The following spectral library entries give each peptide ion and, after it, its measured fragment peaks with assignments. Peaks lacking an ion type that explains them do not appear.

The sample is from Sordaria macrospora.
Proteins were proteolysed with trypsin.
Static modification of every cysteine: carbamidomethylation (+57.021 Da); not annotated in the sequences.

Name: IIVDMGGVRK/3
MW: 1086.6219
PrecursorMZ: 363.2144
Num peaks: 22
84.081 28 Imm-K-NH3
86.097 999 Imm-L/I
104.053 107 Imm-M
129.102 33 y1-H2O
147.113 21 y1
185.165 153 IV-CO internal
187.108 71 VD-CO internal
199.180 265 a2
213.160 44 IV internal
215.103 88 VD internal
227.176 57 b2
324.185 84 y6²⁺
328.186 43 IVD internal
381.699 49 y7²⁺
431.233 74 y8²⁺
459.302 55 y4
487.778 22 y9²⁺
499.302 19 y5-NH3
516.327 331 y5
647.365 288 y6
762.388 405 y7
861.461 43 y8
Confidence in the match: confident

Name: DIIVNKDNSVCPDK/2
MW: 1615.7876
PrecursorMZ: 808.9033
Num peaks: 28
129.102 268 y1-H2O
130.087 90 y1-NH3
133.043 66 Imm-C(cam)
147.113 202 y1
185.093 45 PD-CO internal
185.166 81 IV-CO internal
201.123 620 a2
213.086 80 PD internal
213.160 51 IV internal
229.118 999 b2
243.146 97 NK internal
262.140 87 y2
327.203 35 IVN internal
341.181 52 y3-H2O
342.202 749 b3
359.193 926 y3
441.271 106 b4
519.223 494 y4
588.767 50 y10²⁺
694.842 42 y12²⁺
705.323 86 y6
800.380 64 p-NH3²⁺
819.357 190 y7
934.396 418 y8
1062.483 225 y9
1159.504 158 y10-NH3
1176.531 651 y10
1275.609 208 y11
Confidence in the match: confident

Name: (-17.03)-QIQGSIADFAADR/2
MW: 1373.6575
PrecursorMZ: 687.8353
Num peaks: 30
120.081 113 Imm-F
175.119 229 y1
185.127 16 IA internal
186.087 40 QG internal
197.128 202 a2
225.123 139 b2
242.150 46 IQ internal
273.119 67 y2-NH3
290.146 67 y2
325.188 27 a3
334.139 19 ADF internal
344.158 17 y3-NH3
353.182 510 b3
361.183 118 y3
410.203 266 b4
432.219 146 y4
469.240 43 a5
479.224 438 b5-H2O
480.211 18 b5-NH3
497.235 117 b5
566.770 58 y11-H2O²⁺
579.288 421 y5
592.307 89 b6-H2O
610.317 17 b6
694.315 351 y6
747.337 21 y7-H2O
765.352 999 y7
878.436 473 y8
965.472 205 y9
1022.491 434 y10
Confidence in the match: confident